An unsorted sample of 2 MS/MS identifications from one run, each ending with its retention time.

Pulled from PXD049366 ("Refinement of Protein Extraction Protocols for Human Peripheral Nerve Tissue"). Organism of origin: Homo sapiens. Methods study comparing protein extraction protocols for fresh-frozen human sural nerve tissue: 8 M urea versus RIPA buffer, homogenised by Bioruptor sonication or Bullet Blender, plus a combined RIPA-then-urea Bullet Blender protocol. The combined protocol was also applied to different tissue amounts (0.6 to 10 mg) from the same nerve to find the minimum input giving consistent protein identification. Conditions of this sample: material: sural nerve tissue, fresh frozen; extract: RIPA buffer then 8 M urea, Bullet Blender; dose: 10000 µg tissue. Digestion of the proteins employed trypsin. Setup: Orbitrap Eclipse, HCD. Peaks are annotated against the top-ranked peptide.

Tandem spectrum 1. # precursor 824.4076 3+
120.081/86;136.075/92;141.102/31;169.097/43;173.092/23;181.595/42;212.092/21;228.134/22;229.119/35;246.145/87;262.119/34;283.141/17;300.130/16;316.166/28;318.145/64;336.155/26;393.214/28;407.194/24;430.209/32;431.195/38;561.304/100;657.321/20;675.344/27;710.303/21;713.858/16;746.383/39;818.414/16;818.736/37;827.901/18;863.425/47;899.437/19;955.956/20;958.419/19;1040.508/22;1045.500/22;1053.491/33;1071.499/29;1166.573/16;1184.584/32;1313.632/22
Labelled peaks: 246.145 (y2), 393.214 (y3), 561.304 (y5), 675.344 (y6), 746.383 (y7), 1045.500 (y10), 173.092 (b2), 336.155 (b3), 407.194 (b4), 710.303 (b7), 958.419 (b9), 1071.499 (b10), 1184.584 (b11), 1313.632 (b12), 228.134 (y2-H2O), 229.119 (y2-NH3), 318.145 (b3-H2O), 1053.491 (b10-H2O), 1166.573 (b11-H2O), 818.414 (p-H2O^3), 818.736 (p-NH3^3), 141.102 (PA-CO internal), 169.097 (PA internal), 262.119 (FN internal), 283.141 (ANP internal), 300.130 (NNA internal), 316.166 (PAF internal), 430.209 (NPAF internal), 120.081 (imm. F), 136.075 (imm. Y)
What it could be: {"ATYATSDFTLLELNNAANPAFNL": "confident"}
Eluted at 128.5 min

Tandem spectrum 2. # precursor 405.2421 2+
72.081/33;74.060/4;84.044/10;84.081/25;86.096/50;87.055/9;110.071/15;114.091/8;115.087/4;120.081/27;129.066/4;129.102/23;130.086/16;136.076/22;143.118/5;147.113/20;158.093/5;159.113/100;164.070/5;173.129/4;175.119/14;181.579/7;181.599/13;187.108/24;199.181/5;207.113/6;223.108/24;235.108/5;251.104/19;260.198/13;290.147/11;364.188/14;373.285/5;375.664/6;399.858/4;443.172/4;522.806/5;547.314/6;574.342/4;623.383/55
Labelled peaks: 147.113 (y1), 260.198 (y2), 373.285 (y3), 623.383 (y5), 187.108 (b2), 129.102 (y1-H2O), 130.086 (y1-NH3), 159.113 (a2), 223.108 (SY-CO internal), 251.104 (SY internal), 364.188 (SYL internal), 72.081 (imm. V), 84.081 (imm. K-NH3), 86.096 (imm. L/I), 136.076 (imm. Y)
What it could be: {"SVSYLLK": "probable"}
Eluted at 55.0 min